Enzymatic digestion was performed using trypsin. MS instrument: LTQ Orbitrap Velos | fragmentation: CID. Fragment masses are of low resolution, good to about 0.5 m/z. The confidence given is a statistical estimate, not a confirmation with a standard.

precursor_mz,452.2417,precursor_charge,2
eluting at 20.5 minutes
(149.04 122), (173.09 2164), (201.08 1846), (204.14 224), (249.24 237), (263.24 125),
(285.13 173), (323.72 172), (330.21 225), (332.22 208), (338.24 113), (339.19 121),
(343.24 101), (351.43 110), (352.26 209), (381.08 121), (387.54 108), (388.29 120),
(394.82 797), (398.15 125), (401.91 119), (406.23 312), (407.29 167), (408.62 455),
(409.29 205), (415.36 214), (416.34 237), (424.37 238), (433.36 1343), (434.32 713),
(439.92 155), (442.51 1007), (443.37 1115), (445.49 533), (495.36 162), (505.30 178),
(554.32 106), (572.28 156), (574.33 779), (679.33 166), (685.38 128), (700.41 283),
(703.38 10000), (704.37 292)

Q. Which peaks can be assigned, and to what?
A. y2 204.14, y3 332.22, y5 574.33, y6 703.38, y6 2+ 352.26, b2 201.08, b3 330.21, b6 700.41, a2 173.09, precursor-H2O 2+ 443.37, y6 iso1 704.37

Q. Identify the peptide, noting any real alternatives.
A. TVEELQGK 99%

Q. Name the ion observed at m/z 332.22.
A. The ion at m/z 332.22 is y3, corresponding to the last 3 residues (QGK), charge 1+.